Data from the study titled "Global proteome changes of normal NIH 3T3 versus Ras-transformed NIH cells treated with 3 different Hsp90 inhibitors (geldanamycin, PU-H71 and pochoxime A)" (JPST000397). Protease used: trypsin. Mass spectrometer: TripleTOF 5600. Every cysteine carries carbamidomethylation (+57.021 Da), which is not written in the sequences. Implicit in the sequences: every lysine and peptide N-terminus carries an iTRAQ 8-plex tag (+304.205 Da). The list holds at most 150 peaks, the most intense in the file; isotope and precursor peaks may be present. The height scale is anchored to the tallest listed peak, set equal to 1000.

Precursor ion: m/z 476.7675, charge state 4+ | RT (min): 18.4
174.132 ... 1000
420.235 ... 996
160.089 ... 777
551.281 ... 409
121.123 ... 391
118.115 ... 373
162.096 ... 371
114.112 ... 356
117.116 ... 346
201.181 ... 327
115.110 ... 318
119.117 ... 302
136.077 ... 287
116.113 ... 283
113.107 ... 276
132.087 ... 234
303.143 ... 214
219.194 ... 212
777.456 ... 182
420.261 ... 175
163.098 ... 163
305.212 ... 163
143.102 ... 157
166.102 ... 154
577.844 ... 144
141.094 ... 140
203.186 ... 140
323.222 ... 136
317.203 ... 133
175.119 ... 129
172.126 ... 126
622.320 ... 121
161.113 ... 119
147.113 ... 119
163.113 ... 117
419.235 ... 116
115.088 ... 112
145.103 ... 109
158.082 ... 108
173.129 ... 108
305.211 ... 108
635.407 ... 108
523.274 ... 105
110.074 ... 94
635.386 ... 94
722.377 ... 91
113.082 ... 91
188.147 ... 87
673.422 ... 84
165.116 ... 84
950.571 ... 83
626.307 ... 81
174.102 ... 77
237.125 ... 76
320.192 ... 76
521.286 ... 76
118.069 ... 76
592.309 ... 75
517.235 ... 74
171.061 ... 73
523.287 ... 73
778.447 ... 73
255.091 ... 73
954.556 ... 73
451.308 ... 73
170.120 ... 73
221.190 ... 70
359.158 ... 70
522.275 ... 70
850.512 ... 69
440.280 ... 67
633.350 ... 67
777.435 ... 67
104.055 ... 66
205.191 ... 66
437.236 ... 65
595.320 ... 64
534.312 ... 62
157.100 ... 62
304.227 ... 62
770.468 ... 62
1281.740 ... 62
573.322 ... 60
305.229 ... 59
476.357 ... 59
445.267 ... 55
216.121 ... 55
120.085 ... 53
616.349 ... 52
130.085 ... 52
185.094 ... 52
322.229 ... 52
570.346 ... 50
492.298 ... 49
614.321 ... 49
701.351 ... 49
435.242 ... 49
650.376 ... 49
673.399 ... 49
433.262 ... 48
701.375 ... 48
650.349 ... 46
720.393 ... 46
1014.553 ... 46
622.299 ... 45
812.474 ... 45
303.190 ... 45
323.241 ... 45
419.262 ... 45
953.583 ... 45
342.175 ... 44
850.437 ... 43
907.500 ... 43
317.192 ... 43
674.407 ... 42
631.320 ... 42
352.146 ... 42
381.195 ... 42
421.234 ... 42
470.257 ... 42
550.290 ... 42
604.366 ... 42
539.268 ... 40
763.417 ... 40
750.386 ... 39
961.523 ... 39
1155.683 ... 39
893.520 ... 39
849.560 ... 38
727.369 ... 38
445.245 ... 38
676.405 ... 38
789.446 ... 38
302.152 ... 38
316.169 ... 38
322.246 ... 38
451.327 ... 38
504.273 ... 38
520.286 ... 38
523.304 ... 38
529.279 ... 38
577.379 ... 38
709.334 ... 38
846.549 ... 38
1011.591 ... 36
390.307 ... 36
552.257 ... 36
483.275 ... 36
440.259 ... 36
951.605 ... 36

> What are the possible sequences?
DMAQSIYRPSK
Certainty: confident, 99%
Could also be: -

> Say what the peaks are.
104.055 imm(M), 113.107 tag reporter, 114.112 tag reporter, 115.110 tag reporter, 116.113 tag reporter, 117.116 tag reporter, 118.115 tag reporter, 119.117 tag reporter, 121.123 tag reporter, 136.077 imm(Y), 305.212 cleaved tag, 420.235 b1, 421.234 b1 13C, 451.327 y1, 523.287 a2, 551.281 b2, 577.844 y7²⁺, 622.320 b3, 633.350 y8-NH3²⁺, 635.407 y3, 722.377 a4, 727.369 b10²⁺, 750.386 b4, 954.556 y5

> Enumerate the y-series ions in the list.
y1, y3, y5 and y7.

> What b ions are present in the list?
b1, b2, b3, b4 and b10.

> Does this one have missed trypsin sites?
It has none.

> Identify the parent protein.
SNW domain-containing protein 1 (Snw1, Q9CSN1), residues 442 to 452.